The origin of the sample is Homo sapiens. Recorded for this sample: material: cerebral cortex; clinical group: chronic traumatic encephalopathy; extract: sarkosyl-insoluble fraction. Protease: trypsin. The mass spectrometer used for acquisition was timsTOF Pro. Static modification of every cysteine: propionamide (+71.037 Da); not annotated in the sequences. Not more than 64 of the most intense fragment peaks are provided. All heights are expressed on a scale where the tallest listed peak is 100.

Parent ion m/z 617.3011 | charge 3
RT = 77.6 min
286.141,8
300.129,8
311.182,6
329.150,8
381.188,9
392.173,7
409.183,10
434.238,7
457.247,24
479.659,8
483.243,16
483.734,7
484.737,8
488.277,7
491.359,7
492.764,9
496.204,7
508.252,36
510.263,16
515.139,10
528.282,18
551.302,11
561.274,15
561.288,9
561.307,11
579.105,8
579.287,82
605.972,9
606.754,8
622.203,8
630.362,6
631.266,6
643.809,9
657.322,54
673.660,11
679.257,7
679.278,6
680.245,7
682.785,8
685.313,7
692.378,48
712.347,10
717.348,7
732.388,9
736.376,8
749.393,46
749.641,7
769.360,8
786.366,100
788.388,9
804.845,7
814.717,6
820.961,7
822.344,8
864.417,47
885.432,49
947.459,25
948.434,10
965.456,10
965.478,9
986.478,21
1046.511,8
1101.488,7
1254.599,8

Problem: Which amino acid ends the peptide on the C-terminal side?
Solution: That is lysine (K).

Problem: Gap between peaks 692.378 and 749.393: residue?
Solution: A residue mass of 57.021, that of glycine (G), matches the observed gap of 57.015.

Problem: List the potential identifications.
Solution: N[+0.9840]HGVVALGDTVEEAFYK
Reliability: 0.98

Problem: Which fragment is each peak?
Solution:
286.141 → int LGD
381.188 → a_4
409.183 → b_4
457.247 → y_3
483.243 → b_10^2
484.737 → y_8-18^2
508.252 → b_5
528.282 → y_4
561.274 → b_6-18
579.287 → b_6
657.322 → y_5
692.378 → b_7
712.347 → y_13-18^2
749.393 → b_8
786.366 → y_6
864.417 → b_9
885.432 → y_7
947.459 → b_10-18
948.434 → b_10-17
965.478 → b_10
986.478 → y_8
1046.511 → b_11-18
1254.599 → y_11-17

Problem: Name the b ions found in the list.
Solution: b4, b5, b6, b7, b8, b9 and b10.